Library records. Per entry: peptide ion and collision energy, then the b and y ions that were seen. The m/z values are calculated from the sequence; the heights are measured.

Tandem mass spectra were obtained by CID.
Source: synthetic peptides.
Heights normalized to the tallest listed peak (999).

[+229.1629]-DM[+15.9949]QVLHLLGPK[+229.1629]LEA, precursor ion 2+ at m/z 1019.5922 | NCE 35
- 843.514 | 999 [y_6]
- 956.598 | 639 [y_7]
- 1206.741 | 470 [y_9]
- 1069.682 | 430 [y_8]
- 786.492 | 360 [y_5]
- 1195.671 | 310 [b_8]
- 1319.825 | 280 [y_10]
- 910.547 | 270 [b_12^2+]
- 975.068 | 270 [b_13^2+]
- 969.503 | 260 [b_6]
- 1082.587 | 250 [b_7]
- 832.444 | 210 [b_5]
- 719.360 | 140 [b_4]
- 854.005 | 120 [b_11^2+]
- 1252.692 | 110 [b_9]
- 345.197 | 100 [b_1]
- 847.497 | 90 [y_13^2+]
- 620.291 | 70 [b_3]
- 1418.893 | 70 [y_11]
- 689.440 | 40 [y_4]
- 1693.987 | 40 [y_13]
- 1820.087 | 40 [b_12]
- 492.233 | 20 [b_2]
- 626.850 | 20 [b_9^2+]
- 1546.952 | 20 [y_12]
- 603.874 | 10 [y_9^2+]
- 773.980 | 10 [y_12^2+]

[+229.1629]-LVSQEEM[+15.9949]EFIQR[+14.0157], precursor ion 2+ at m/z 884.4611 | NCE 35
- 442.323 | 999 [b_2]
- 915.498 | 949 [b_6]
- 786.456 | 909 [b_5]
- 343.254 | 879 [b_1]
- 1326.599 | 809 [y_10]
- 577.346 | 789 [y_4]
- 1425.668 | 529 [y_11]
- 1191.576 | 460 [b_8]
- 657.413 | 430 [b_4]
- 982.466 | 350 [y_7]
- 529.355 | 330 [b_3]
- 1338.645 | 320 [b_9]
- 1451.729 | 310 [b_10]
- 1111.509 | 270 [y_8]
- 1579.787 | 240 [b_11]
- 706.388 | 200 [y_5]
- 1062.534 | 170 [b_7]
- 430.277 | 120 [y_3]
- 1239.567 | 120 [y_9]
- 317.193 | 80 [y_2]
- 663.803 | 20 [y_10^2+]
- 620.287 | 10 [y_9^2+]
- 713.338 | 10 [y_11^2+]

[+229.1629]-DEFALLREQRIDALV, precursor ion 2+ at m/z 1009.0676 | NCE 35
- 858.468 | 999 [b_12^2+]
- 836.973 | 819 [y_14^2+]
- 950.528 | 240 [b_14^2+]
- 686.420 | 200 [y_6]
- 772.451 | 150 [y_13^2+]
- 814.478 | 150 [y_7]
- 893.986 | 140 [b_13^2+]
- 1203.657 | 120 [b_8]
- 744.412 | 80 [b_10^2+]
- 805.429 | 60 [b_5]
- 943.521 | 60 [y_8]
- 345.197 | 40 [b_1]
- 474.240 | 40 [b_2]
- 621.308 | 40 [b_3]
- 692.345 | 40 [b_4]
- 918.513 | 40 [b_6]
- 800.954 | 30 [b_11^2+]
- 1074.615 | 30 [b_7]
- 666.361 | 10 [b_9^2+]
- 698.917 | 10 [y_12^2+]
- 1331.716 | 10 [b_9]
- 1543.896 | 10 [y_13]
- 1672.938 | 10 [y_14]

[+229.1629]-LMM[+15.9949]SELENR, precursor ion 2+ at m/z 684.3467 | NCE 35
- 1079.531 | 999 [b_7]
- 289.162 | 849 [y_2]
- 531.289 | 659 [y_4]
- 837.405 | 440 [b_5]
- 343.254 | 320 [b_1]
- 1025.439 | 260 [y_8]
- 474.295 | 190 [b_2]
- 950.489 | 180 [b_6]
- 1193.574 | 160 [b_8]
- 621.330 | 140 [b_3]
- 894.399 | 120 [y_7]
- 747.363 | 110 [y_6]
- 418.204 | 60 [y_3]
- 708.362 | 50 [b_4]
- 660.331 | 40 [y_5]
- 513.223 | 20 [y_8^2+]

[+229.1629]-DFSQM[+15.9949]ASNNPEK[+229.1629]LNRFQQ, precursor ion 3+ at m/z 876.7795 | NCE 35
- 581.848 | 999 [y_7^2+]
- 694.896 | 933 [y_9^2+]
- 1142.571 | 666 [y_17^2+]
- 345.197 | 266 [b_1]
- 707.356 | 266 [b_4]
- 751.917 | 266 [y_10^2+]
- 805.432 | 266 [y_6]
- 852.455 | 266 [y_12^2+]
- 1069.036 | 266 [y_16^2+]
- 1240.547 | 266 [b_9]
- 1388.785 | 266 [y_9]
- 692.347 | 200 [y_5]
- 887.974 | 200 [y_13^2+]
- 912.454 | 200 [b_12^2+]
- 968.996 | 200 [b_13^2+]
- 1162.689 | 200 [y_7]
- 1241.631 | 200 [b_17^2+]
- 492.266 | 133 [b_2]
- 578.305 | 133 [y_4]
- 579.298 | 133 [b_3]
- 808.939 | 133 [y_11^2+]
- 925.429 | 133 [b_6]
- 1012.461 | 133 [b_7]
- 1026.017 | 133 [b_14^2+]
- 1126.504 | 133 [b_8]
- 1177.602 | 133 [b_16^2+]
- 1466.642 | 133 [b_11]
- 854.392 | 67 [b_5]
- 961.491 | 67 [y_14^2+]
- 1104.068 | 67 [b_15^2+]

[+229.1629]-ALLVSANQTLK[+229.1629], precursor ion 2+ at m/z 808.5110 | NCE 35
- 990.578 | 999 [y_7]
- 527.375 | 849 [b_3]
- 626.444 | 679 [b_4]
- 1089.646 | 559 [y_8]
- 414.291 | 500 [b_2]
- 832.509 | 290 [y_5]
- 1202.731 | 290 [y_9]
- 713.476 | 270 [b_5]
- 903.546 | 270 [y_6]
- 301.207 | 240 [b_1]
- 376.276 | 240 [y_1]
- 590.407 | 210 [y_3]
- 489.360 | 170 [y_2]
- 1026.615 | 160 [b_8]
- 1315.815 | 160 [y_10]
- 784.513 | 130 [b_6]
- 898.556 | 120 [b_7]
- 718.466 | 110 [y_4]
- 1240.746 | 110 [b_10]
- 1127.662 | 100 [b_9]

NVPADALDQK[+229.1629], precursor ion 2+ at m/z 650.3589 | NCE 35
- 543.803 | 999 [y_8^2+]
- 619.361 | 130 [y_3]
- 1086.599 | 90 [y_8]
- 376.276 | 40 [y_1]
- 504.334 | 40 [y_2]
- 732.445 | 30 [y_4]
- 803.482 | 30 [y_5]
- 568.273 | 20 [b_6]
- 681.357 | 20 [b_7]
- 918.509 | 20 [y_6]
- 924.442 | 20 [b_9]
- 593.337 | 10 [y_9^2+]
- 796.384 | 10 [b_8]

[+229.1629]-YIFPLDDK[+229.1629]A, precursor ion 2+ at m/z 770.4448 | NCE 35
- 887.504 | 999 [y_6]
- 653.386 | 979 [b_3]
- 447.313 | 839 [y_2]
- 1034.572 | 629 [y_7]
- 1093.577 | 609 [b_7]
- 506.318 | 569 [b_2]
- 978.550 | 569 [b_6]
- 562.340 | 529 [y_3]
- 393.234 | 480 [b_1]
- 1147.656 | 320 [y_8]
- 725.921 | 180 [b_8^2+]
- 677.367 | 100 [y_4]
- 863.523 | 60 [b_5]
- 790.451 | 50 [y_5]
- 444.255 | 20 [y_6^2+]
- 517.790 | 20 [y_7^2+]
- 750.439 | 20 [b_4]

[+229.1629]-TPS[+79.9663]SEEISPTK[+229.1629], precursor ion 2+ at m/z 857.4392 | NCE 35
- 661.408 | 999 [y_4]
- 1119.609 | 829 [y_8]
- 574.376 | 789 [y_3]
- 331.218 | 639 [b_1]
- 774.492 | 529 [y_5]
- 1286.608 | 509 [y_9]
- 1383.661 | 440 [y_10]
- 1053.470 | 410 [b_7]
- 903.535 | 330 [y_6]
- 376.276 | 300 [y_1]
- 643.808 | 240 [y_9^2+]
- 940.386 | 220 [b_6]
- 811.344 | 200 [b_5]
- 1032.578 | 160 [y_7]
- 692.334 | 140 [y_10^2+]
- 477.323 | 50 [y_2]
- 595.269 | 50 [b_3]
- 1140.502 | 50 [b_8]
- 516.792 | 40 [y_7^2+]
- 560.308 | 40 [y_8^2+]
- 428.271 | 30 [b_2]
- 682.301 | 30 [b_4]
- 1338.603 | 30 [b_10]
- 1237.555 | 10 [b_9]

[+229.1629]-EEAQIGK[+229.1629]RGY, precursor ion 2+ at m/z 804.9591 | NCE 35
- 685.911 | 999 [b_8^2+]
- 561.335 | 937 [y_8^2+]
- 687.351 | 895 [b_4]
- 625.856 | 624 [y_9^2+]
- 714.422 | 603 [b_9^2+]
- 1121.663 | 603 [y_8]
- 488.255 | 583 [b_2]
- 359.213 | 333 [b_1]
- 809.483 | 312 [y_5]
- 922.567 | 312 [y_6]
- 559.292 | 291 [b_3]
- 1250.705 | 270 [y_9]
- 752.462 | 208 [y_4]
- 1050.626 | 208 [y_7]
- 607.861 | 146 [b_7^2+]
- 857.457 | 83 [b_6]
- 1214.714 | 83 [b_7]
- 395.204 | 62 [y_3]
- 461.787 | 42 [y_6^2+]
- 525.817 | 42 [y_7^2+]

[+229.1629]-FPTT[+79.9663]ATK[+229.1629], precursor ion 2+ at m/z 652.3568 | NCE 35
- 548.361 | 999 [y_3]
- 377.239 | 819 [b_1]
- 376.276 | 390 [y_1]
- 927.475 | 360 [y_6]
- 477.323 | 190 [y_2]
- 830.422 | 190 [y_5]
- 928.438 | 190 [b_6]
- 729.375 | 140 [y_4]
- 575.339 | 130 [b_3]
- 464.241 | 50 [y_6^2+]
- 474.291 | 40 [b_2]
- 756.353 | 40 [b_4]
- 827.390 | 30 [b_5]
- 415.715 | 20 [y_5^2+]